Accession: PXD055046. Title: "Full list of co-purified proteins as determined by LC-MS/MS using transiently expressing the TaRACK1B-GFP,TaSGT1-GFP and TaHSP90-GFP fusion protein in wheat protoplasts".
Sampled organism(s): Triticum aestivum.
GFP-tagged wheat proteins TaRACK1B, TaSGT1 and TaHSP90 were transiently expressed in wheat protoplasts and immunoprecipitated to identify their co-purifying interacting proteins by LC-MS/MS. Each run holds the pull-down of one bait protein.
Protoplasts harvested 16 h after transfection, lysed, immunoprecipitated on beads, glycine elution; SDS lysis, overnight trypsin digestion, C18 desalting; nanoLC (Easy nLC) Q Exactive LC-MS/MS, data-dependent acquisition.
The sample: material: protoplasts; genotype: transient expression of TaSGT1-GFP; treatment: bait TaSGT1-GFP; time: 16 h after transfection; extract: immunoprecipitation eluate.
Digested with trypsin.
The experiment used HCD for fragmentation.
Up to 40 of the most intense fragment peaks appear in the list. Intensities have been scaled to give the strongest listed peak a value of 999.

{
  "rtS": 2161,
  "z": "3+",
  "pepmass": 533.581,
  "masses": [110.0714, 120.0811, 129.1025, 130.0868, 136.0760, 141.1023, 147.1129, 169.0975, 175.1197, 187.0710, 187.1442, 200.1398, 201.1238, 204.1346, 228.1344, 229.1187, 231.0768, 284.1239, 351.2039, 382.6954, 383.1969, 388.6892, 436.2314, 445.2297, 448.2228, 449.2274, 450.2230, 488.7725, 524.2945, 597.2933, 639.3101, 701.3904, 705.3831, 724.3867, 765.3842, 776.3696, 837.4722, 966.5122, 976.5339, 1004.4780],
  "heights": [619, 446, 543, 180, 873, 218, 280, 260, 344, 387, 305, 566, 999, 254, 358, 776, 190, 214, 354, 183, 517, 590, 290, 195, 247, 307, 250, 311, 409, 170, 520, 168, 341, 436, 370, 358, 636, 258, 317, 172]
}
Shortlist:
1. M[Oxidation]GYNIDIHDYSVR	0.90
PTMs: oxidation on M1 | Chemical formula: C69H103N19O23S | Explained intensity: 28% | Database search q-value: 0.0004 | Stretches of unproven order: M1-I5, D9-V12
Ions assigned:
y1 +R 175.12
y5 639.31
y6 +H 776.37
y6 2+ 388.69
y7 2+ +I 445.23
y8 +D 1004.48
y7-H2O 2+ 436.23
int GYNI 448.22
H immonium 110.07
Y immonium 136.08